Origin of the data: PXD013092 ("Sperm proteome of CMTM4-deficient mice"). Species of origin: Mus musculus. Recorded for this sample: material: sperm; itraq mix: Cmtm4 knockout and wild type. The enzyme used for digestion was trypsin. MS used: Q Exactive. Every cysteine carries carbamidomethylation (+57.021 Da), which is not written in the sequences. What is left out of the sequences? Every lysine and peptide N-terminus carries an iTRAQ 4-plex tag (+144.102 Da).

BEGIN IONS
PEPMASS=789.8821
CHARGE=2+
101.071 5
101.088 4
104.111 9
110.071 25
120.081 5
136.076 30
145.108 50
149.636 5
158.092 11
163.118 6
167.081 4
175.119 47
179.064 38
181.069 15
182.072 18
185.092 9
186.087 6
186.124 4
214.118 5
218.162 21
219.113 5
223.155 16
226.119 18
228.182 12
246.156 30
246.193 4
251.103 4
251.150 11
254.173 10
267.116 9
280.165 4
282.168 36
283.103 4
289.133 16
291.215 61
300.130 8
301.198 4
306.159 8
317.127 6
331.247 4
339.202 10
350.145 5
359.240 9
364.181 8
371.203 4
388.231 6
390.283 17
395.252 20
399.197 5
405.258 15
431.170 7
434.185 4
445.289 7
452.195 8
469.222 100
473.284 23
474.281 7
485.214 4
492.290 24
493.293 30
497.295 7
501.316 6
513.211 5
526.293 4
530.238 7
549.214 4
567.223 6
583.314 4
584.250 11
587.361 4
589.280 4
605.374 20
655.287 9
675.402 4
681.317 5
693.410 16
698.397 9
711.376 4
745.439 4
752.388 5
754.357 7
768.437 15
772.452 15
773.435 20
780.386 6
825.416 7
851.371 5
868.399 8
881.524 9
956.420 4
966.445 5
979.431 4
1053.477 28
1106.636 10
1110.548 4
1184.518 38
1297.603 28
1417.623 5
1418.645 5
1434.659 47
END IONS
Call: HIMGQNVADYMR
Reliability: 99%
Also possible: n/a
Modifications: only the fixed ones
Formula: C64[13C]3H107N20[15N]O19S2
Calculated monoisotopic mass: 1577.7565 Da
Share of listed intensity explained: 43%
Protein: Large ribosomal subunit protein uL18 (Rpl5, P47962)
Position in protein: 198-209
Protein's organism: Mus musculus
Measured neutral mass: 1577.750 Da
Marked peaks: 101.071 immonium Q, 110.071 immonium H, 136.076 immonium Y, 145.108 tag ion, 158.092 y1-NH3, 175.119 y1, 254.173 a1, 282.168 b1, 289.133 y2-NH3, 300.130 internal-GQN, 306.159 y2, 317.127 internal-MGQ, 395.252 b2, 399.197 internal-GQNV, 431.170 internal-MGQN, 452.195 y3-NH3, 469.222 y3, 526.293 b3, 567.223 y4-NH3, 583.314 b4, 584.250 y4, 655.287 y5, 711.376 b5, 754.357 y6, 825.416 b6, 851.371 y7-NH3, 868.399 y7, 979.431 y8-NH3, 1053.477 y9, 1110.548 b9, 1184.518 y10, 1297.603 y11